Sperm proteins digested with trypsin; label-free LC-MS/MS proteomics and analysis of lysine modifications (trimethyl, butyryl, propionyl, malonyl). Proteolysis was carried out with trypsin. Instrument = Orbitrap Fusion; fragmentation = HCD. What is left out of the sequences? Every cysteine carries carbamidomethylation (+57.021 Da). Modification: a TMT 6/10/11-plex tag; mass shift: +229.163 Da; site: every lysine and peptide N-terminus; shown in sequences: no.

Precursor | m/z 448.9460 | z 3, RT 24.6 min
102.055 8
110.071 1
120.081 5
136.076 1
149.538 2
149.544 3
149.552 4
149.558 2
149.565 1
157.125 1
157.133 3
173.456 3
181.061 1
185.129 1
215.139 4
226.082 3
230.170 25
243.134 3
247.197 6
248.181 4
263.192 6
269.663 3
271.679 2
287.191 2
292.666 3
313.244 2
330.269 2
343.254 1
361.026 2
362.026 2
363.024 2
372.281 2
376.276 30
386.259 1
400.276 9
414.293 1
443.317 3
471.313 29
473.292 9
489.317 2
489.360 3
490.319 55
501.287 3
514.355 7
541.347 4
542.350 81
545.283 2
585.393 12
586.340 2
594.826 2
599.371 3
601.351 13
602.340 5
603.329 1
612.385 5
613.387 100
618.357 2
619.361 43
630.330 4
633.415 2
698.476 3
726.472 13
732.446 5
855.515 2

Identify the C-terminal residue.
Residue: lysine (K).

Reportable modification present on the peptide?
No, nothing to report.

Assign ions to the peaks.
376.276 y1 | 490.319 y2 | 619.361 y3 | 732.446 y4 | 287.191 b1 | 400.276 b2 | 471.313 b3 | 542.350 b4 | 613.387 b5 | 726.472 b6 | 855.515 b7 | 473.292 y2-NH3 | 601.351 y3-H2O | 602.340 y3-NH3 | 372.281 a2 | 443.317 a3 | 514.355 a4 | 585.393 a5 | 698.476 a6 | 157.133 internal LA-CO | 185.129 internal LA | 215.139 internal LE-CO | 243.134 internal LE | 102.055 imm E | 230.170 cleaved tag

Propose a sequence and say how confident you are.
{"GLAAALENK": "firm, 99%"}

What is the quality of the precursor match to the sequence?
The mass error is -1.2 ppm, as the calculated m/z is 448.9466.

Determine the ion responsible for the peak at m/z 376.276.
The peak at m/z 376.276 is the ion y1, which here means the last residue (K), charge 1+.

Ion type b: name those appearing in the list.
b1, b2, b3, b4, b5, b6 and b7.